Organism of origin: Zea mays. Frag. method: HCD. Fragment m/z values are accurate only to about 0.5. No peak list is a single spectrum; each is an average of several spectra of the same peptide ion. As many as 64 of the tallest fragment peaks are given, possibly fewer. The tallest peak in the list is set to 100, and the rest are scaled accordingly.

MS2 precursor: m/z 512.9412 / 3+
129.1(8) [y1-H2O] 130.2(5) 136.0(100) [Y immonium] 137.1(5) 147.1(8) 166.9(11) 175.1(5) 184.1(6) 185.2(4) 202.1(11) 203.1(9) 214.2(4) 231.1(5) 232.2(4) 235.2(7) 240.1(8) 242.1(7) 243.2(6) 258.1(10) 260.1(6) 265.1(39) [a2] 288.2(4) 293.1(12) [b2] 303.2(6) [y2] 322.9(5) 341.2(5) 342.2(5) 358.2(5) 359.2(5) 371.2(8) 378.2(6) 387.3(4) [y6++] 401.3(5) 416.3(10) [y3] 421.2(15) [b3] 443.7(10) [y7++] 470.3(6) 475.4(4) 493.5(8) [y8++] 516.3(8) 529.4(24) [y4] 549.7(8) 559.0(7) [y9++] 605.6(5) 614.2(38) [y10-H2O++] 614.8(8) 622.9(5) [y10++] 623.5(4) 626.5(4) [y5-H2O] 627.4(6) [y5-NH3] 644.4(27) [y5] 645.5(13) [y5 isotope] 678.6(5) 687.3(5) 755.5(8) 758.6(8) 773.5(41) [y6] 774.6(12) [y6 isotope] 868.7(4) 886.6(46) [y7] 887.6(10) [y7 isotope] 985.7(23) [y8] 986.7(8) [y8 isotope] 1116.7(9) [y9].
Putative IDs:
#1 YEQMVLEDLLRK: 0.99
Mods: none; Elemental formula: C68H113N17O21S; Share of listed intensity explained: 67%; Bond coverage: 9 of 11; Order taken from the database: Y1-E2, R11-K12